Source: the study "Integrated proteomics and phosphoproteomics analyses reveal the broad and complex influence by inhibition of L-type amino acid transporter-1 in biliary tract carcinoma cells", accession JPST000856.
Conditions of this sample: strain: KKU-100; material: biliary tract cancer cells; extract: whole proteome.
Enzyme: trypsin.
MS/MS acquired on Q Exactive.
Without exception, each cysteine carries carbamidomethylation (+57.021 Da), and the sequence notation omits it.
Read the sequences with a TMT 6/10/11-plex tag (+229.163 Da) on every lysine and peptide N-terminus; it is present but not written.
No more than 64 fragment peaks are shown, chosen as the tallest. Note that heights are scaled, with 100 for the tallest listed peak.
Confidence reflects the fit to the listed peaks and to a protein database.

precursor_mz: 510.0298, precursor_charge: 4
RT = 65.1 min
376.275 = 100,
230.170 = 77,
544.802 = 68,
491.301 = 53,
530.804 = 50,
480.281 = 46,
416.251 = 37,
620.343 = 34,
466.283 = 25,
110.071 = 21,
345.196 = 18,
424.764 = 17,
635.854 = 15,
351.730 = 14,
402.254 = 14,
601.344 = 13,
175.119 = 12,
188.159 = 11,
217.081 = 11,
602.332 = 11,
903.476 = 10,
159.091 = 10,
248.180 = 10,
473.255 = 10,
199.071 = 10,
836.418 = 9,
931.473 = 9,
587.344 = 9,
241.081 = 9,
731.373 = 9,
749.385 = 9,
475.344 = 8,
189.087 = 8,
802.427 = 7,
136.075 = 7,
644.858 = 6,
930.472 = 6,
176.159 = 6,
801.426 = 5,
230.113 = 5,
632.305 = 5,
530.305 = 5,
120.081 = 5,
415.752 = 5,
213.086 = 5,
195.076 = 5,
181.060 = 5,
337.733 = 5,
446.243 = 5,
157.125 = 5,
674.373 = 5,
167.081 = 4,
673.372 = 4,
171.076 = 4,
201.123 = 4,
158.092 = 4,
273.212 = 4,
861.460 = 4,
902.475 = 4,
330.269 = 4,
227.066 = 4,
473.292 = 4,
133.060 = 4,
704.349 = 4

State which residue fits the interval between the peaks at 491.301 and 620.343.
Measured gap 129.042 versus residue mass 129.043: a match to glutamate (E).

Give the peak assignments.
376.275 [y1 +K] | 491.301 [y2 +D] | 620.343 [y3 +E] | 749.385 [y4 +E] | 836.418 [y5 +S] | 345.196 [b1 +D] | 351.730 [b2++ +K] | 416.251 [b3++ +E] | 480.281 [b4++ +Q] | 544.802 [b5++ +E] | 601.344 [b6++ +L] | 644.858 [b7++ +S] | 473.292 [y2-H2O] | 602.332 [y3-H2O] | 731.373 [y4-H2O] | 635.854 [b7-H2O++] | 189.087 [int(SE-CO)] | 199.071 [int(SE-H2O)] | 201.123 [int(LS)] | 217.081 [int(SE)] | 230.170 [intact tag]

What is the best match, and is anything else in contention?
DKEQELSEEDK
Assignment confidence: 0.99